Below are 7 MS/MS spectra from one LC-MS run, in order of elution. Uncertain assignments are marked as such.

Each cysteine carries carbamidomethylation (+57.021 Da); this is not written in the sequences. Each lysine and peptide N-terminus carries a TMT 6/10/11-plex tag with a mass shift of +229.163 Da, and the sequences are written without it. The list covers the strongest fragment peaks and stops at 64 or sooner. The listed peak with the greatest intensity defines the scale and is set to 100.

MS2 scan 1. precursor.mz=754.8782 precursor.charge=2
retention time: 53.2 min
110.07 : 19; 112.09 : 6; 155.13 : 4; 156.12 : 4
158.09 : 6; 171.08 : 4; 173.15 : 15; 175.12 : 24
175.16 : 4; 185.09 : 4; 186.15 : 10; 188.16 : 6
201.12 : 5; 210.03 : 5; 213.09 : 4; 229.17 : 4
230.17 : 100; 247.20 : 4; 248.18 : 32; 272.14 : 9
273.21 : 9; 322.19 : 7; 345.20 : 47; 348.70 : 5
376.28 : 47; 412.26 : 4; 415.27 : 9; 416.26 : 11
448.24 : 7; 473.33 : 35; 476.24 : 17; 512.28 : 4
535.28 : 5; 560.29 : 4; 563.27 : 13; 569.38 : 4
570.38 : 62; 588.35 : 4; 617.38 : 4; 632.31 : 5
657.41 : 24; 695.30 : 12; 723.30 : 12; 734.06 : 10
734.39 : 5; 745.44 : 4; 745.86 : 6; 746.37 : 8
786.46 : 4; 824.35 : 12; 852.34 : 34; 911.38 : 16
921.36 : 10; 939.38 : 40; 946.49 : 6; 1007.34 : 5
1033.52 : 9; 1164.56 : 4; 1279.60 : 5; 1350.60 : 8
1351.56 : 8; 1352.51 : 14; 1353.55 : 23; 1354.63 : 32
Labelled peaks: y1 at 376.28; y2 at 473.33; y3 at 570.38; y4 at 657.41; y5 at 786.46; y6 at 946.49; y7 at 1033.52; y8 at 1164.56; b1 at 345.20; b2 at 476.24; b3 at 563.27; b4 at 723.30; b5 at 852.34; b6 at 939.38; b6-H2O at 921.36; a2 at 448.24; a3 at 535.28; a4 at 695.30; a5 at 824.35; a6 at 911.38; precursor-NH3++ at 746.37; internal SP at 185.09; whole tag at 230.17
Shortlist:
  DMSCESPPK 99%
Mods: only the fixed ones
Formula: C57[13C]8H107N13[15N]2O21S2
Precursor mass error: +0.1 ppm
Matched intensity: 60%

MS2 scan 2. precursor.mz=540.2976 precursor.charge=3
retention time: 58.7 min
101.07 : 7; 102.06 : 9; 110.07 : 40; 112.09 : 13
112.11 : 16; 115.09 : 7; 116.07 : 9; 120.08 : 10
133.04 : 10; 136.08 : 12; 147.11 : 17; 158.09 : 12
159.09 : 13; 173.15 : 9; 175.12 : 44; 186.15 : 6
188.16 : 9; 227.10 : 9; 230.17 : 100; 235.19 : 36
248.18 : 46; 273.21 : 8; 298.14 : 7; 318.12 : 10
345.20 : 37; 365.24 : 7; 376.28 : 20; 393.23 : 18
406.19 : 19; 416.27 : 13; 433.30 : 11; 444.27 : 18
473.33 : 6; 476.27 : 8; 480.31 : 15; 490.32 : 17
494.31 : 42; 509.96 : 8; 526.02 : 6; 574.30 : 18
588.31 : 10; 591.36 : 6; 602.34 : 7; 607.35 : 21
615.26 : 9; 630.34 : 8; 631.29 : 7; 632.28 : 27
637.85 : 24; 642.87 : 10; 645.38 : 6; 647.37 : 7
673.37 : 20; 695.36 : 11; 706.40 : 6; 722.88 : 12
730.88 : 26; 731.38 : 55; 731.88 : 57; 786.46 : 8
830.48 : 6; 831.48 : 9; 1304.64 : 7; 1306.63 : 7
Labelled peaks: y1 at 175.12; y3 at 406.19; y5 at 632.28; y7++ at 588.31; y8++ at 637.85; b1 at 345.20; b2 at 444.27; b3 at 630.34; b4++ at 494.31; b6++ at 607.35; b7++ at 642.87; y1-NH3 at 158.09; y2-NH3 at 318.12; y5-NH3 at 615.26; a2 at 416.27; internal PEA at 298.14; E immonium at 102.06; R-NH3 immonium at 112.09; C(cam) immonium at 133.04; W immonium at 159.09; whole tag at 230.17
Shortlist:
  DVWKPEACR 99%
Mods: only the fixed ones
Formula: C66[13C]8H117N17[15N]2O19S
Precursor mass error: +0.4 ppm
Matched intensity: 42%

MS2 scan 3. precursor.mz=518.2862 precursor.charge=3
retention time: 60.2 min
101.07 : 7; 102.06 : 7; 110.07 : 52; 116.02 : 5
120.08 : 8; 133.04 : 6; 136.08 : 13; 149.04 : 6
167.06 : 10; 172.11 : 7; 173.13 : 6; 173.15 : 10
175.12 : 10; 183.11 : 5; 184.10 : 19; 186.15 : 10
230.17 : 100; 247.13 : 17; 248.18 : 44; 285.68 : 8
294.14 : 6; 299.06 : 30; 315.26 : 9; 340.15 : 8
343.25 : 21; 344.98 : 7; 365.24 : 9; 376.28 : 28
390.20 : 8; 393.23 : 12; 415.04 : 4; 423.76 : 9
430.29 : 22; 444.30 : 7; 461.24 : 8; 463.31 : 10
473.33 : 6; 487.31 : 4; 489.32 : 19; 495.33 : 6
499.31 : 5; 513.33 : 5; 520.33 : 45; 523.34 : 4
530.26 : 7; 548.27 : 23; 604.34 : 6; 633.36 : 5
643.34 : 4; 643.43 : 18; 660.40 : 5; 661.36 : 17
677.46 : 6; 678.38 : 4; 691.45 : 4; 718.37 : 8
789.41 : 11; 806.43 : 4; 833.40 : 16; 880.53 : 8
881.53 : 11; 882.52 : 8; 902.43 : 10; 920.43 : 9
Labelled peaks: y1 at 376.28; y2 at 463.31; y3 at 520.33; b1 at 343.25; b2 at 444.30; b3 at 604.34; b4 at 661.36; b5 at 718.37; b6 at 833.40; b7 at 920.43; b4-H2O at 643.34; b7-H2O at 902.43; a1 at 315.26; a4 at 633.36; C(cam) immonium at 133.04; whole tag at 230.17
Shortlist:
  ITCGGDSIGSK 50%
  LTCGGDSIGSK 50%

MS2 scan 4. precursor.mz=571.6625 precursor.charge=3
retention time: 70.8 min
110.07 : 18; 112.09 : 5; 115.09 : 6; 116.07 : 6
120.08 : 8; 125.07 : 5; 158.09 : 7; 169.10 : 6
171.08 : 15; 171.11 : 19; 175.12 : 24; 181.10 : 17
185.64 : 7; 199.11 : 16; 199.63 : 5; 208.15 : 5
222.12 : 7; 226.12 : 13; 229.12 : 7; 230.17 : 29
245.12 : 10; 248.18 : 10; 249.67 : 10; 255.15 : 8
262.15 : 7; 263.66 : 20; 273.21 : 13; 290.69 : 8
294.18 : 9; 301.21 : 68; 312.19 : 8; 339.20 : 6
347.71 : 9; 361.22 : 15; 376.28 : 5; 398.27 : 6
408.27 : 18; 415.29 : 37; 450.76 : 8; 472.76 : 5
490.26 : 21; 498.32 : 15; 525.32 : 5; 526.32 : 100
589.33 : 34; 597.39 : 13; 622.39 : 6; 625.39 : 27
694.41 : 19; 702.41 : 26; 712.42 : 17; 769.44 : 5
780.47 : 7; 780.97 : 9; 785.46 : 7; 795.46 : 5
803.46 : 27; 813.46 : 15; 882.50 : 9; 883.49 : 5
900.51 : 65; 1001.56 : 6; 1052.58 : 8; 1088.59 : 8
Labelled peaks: y1 at 175.12; y2 at 262.15; y3 at 361.22; y4 at 490.26; y5 at 589.33; y6 at 702.41; y7 at 803.46; y8 at 900.51; y8++ at 450.76; y9 at 1001.56; y10 at 1088.59; b1 at 301.21; b3 at 526.32; b4 at 625.39; b5 at 712.42; b6 at 813.46; y1-NH3 at 158.09; y2-NH3 at 245.12; y8-H2O at 882.50; y8-NH3 at 883.49; b5-H2O at 694.41; b6-H2O at 795.46; a1 at 273.21; a3 at 498.32; a4 at 597.39; internal TP-CO at 171.11; internal TP-H2O at 181.10; internal TP at 199.11; internal PQ at 226.12; internal VE at 229.12; internal PTL-H2O at 294.18; internal PTL at 312.19; R-NH3 immonium at 112.09; whole tag at 230.17
Shortlist:
  APQVSTPTLVEVSR 99%
Mods: only the fixed ones
Formula: C72[13C]4H130N19[15N]O24
Precursor mass error: -0.9 ppm
Matched intensity: 71%

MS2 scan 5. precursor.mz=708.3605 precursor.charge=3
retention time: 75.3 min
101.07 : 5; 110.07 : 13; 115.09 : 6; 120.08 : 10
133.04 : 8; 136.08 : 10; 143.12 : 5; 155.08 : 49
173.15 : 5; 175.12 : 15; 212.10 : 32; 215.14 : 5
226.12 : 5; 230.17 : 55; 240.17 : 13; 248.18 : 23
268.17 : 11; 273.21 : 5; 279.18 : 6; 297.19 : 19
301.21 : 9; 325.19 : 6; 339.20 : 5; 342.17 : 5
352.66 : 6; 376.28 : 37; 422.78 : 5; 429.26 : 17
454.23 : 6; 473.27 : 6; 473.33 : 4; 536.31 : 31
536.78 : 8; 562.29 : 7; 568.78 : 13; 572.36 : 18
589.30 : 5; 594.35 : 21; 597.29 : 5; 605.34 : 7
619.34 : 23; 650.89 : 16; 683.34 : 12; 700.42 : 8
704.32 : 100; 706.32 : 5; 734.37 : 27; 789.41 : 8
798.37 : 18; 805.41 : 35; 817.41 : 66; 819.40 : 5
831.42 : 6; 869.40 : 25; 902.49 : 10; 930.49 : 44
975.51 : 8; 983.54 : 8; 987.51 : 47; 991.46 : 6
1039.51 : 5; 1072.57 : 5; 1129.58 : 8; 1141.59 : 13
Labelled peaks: y1 at 376.28; y2 at 536.31; y3 at 683.34; y3++ at 342.17; y4 at 798.37; y5 at 869.40; y7 at 1039.51; y8++ at 568.78; y9++ at 597.29; b1 at 301.21; b2 at 429.26; b3 at 589.30; b4 at 704.32; b5 at 817.41; b6 at 930.49; b7 at 987.51; b9 at 1141.59; y3-CH4SO at 619.34; y4-CH4SO at 734.37; y5-CH4SO at 805.41; y7-CH4SO at 975.51; y8-CH4SO at 1072.57; y8-CH4SO++ at 536.78; a1 at 273.21; a5 at 789.41; a6 at 902.49; internal GP at 155.08; internal GPG at 212.10; internal LGP at 268.17; internal LGPG at 325.19; internal PGIA at 339.20; internal PGIAD at 454.23; Q immonium at 101.07; C(cam) immonium at 133.04; whole tag at 230.17
Shortlist:
  AQCDLLGPGIADM[+15.9949]CK 99%
Mods: oxidation on M13
Formula: C83[13C]8H153N21[15N]2O28S3
Precursor mass error: -1.4 ppm
Matched intensity: 74%

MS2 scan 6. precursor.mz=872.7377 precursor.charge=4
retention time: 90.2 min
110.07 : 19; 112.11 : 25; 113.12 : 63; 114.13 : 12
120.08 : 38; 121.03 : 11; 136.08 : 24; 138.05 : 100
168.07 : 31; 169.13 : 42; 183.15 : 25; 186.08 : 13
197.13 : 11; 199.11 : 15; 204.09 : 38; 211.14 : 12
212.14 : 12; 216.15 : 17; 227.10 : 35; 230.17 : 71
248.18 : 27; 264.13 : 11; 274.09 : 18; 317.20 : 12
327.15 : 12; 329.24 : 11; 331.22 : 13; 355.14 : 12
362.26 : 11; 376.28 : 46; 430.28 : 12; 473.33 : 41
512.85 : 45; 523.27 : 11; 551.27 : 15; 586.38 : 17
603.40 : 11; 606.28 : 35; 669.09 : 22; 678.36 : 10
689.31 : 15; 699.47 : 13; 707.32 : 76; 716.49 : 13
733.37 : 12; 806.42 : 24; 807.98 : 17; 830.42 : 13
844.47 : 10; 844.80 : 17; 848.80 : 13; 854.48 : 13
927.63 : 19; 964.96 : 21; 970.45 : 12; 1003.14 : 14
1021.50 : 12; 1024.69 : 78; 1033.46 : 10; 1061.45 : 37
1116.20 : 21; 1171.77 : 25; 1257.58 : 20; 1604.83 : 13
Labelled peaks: y1 at 376.28; y2 at 473.33; y4 at 927.63; y5 at 1024.69; y5++ at 512.85; y6 at 1171.77; y6++ at 586.38; y8++ at 699.47; y15++ at 1003.14; y15+++ at 669.09; b3 at 606.28; b4 at 707.32; b7 at 1061.45; b9 at 1257.58; b4-H2O at 689.31; a7 at 1033.46; internal PPC at 355.14; internal PPCPV at 551.27; F immonium at 120.08; whole tag at 230.17
Shortlist:
  CTDTPPCPVPEPLGGPSVLIFPPKPK 90%
Mods: only the fixed ones
Formula: C152[13C]12H262N33[15N]3O42S2
Precursor mass error: -0.3 ppm
Matched intensity: 43%

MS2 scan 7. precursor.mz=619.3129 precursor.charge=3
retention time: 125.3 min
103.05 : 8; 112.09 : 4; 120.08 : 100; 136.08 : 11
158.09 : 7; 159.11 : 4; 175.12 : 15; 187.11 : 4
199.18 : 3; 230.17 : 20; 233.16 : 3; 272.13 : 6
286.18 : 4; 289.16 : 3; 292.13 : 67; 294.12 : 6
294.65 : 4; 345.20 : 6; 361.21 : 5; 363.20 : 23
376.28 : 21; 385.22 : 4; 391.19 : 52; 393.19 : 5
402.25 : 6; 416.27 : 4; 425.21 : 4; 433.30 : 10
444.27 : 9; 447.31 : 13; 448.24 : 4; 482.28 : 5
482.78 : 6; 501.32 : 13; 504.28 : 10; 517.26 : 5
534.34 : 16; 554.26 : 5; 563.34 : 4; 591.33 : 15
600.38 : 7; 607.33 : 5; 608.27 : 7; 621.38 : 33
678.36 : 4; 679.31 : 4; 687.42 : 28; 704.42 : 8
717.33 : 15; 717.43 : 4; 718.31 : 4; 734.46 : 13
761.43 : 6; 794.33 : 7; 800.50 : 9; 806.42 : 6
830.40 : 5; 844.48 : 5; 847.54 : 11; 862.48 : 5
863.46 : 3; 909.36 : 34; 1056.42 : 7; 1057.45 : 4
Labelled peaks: y1 at 175.12; y2 at 289.16; y3 at 402.25; y4 at 501.32; y5 at 600.38; y6 at 687.42; y7 at 800.50; b1 at 361.21; b2 at 448.24; b3 at 608.27; b4 at 679.31; b5 at 794.33; b6 at 909.36; b7 at 1056.42; y1-NH3 at 158.09; y2-NH3 at 272.13; y3-NH3 at 385.22; internal SVV at 286.18; R-NH3 immonium at 112.09; F immonium at 120.08; whole tag at 230.17
Shortlist:
  MSCADDFLSVVLNR 99%
Mods: only the fixed ones
Formula: C76[13C]4H131N20[15N]O25S2
Precursor mass error: -0.1 ppm
Matched intensity: 39%

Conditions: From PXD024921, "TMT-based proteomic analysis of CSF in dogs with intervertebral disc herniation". The sample under study is from Canis lupus familiaris. The sample: material: cerebrospinal fluid; multiplexed groups: intervertebral disc herniation and healthy control, with pooled internal standard. The digestion used trypsin. For these measurements the instrument was Q Exactive Plus.